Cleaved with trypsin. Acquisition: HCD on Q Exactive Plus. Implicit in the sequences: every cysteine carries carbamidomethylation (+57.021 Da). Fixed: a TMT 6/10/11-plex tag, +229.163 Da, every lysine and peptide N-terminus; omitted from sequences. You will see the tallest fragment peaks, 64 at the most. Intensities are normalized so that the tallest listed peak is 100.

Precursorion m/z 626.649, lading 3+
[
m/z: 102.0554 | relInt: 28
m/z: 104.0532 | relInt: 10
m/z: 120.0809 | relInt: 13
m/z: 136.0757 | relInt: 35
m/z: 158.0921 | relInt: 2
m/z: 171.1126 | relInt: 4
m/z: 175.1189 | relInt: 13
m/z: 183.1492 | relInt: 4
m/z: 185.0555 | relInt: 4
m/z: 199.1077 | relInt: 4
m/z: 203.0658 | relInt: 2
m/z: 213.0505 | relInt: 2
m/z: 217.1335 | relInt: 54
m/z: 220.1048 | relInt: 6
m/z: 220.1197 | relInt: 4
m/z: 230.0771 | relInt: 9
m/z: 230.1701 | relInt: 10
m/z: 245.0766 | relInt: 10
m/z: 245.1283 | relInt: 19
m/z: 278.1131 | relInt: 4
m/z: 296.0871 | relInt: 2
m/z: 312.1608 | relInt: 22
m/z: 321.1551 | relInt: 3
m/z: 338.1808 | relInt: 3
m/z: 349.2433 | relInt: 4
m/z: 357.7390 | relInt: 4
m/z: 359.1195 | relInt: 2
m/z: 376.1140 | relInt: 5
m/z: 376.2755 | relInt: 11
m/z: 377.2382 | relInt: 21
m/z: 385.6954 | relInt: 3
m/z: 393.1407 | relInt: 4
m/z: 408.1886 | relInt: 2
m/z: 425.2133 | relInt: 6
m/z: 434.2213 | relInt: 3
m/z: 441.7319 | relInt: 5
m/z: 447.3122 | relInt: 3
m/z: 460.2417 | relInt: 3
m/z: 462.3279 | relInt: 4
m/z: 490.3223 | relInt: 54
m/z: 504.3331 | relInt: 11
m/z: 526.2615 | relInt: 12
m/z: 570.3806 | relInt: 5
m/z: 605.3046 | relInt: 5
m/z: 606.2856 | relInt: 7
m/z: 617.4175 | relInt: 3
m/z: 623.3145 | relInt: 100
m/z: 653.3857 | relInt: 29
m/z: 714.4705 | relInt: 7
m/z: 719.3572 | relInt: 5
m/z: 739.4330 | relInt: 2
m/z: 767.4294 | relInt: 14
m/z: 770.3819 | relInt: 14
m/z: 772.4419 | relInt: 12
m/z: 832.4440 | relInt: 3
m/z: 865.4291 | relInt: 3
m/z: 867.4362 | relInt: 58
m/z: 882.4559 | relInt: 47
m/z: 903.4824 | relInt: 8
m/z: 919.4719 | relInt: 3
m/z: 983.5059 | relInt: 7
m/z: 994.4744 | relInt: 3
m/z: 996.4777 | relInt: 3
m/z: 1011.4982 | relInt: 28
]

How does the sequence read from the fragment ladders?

Neutral precursor mass: 1876.925 Da, from m/z 626.649 at charge 3+.

y ladder, read from the C-terminal end, beginning with water plus a proton (19.018):
y1 175.1189: +156.1011 = R
y2 338.1808: +163.0619 = Y
y3 425.2133: +87.0325 = S
y4 526.2615: +101.0482 = T
y5 623.3145: +97.0530 = P
y6 770.3819: +147.0674 = F
y7 867.4362: +97.0543 = P
y8 996.4777: +129.0415 = E
Step from the final y ion to the whole peptide (MH+): 881.45 = a stretch of undetermined residues

b ions: N-terminus first, starting mass one proton (1.007):
b1 377.2382: +376.2309 = F with the terminal +229.16
b2 490.3223: +113.0841 = L/I
b3 653.3857: +163.0634 = Y
b4 767.4294: +114.0437 = N
b5 882.4559: +115.0265 = D
b6 1011.4982: +129.0423 = E

Peptide matched to the spectrum: FLYNDEPFPTSYR, computed mass 1876.920 Da. Note that the steps do not separate L from I.

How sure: 99%
Fragment annotation: Imm-E = 102.0554, Imm-F = 120.0809, Imm-Y = 136.0757, y1-NH3 = 158.0921, int(PT-CO) = 171.1126, y1 = 175.1189, int(PT) = 199.1077, int(PF-CO) = 217.1335, int(ND) = 230.0771, tag ion = 230.1701, int(DE) = 245.0766, int(PF) = 245.1283, int(YN) = 278.1131, y5++ = 312.1608, y2-NH3 = 321.1551, y2 = 338.1808, a1 = 349.2433, int(NDE) = 359.1195, b1 = 377.2382, y6++ = 385.6954, int(YND) = 393.1407, y3-NH3 = 408.1886, y3 = 425.2133, y7++ = 434.2213, a2 = 462.3279, b2 = 490.3223, y4 = 526.2615, y5-H2O = 605.3046, y5-NH3 = 606.2856, y5 = 623.3145, b3 = 653.3857, a4 = 739.4330, b4 = 767.4294, y6 = 770.3819, b5-NH3 = 865.4291, y7 = 867.4362, b5 = 882.4559, a6 = 983.5059, b6-NH3 = 994.4744, y8 = 996.4777, b6 = 1011.4982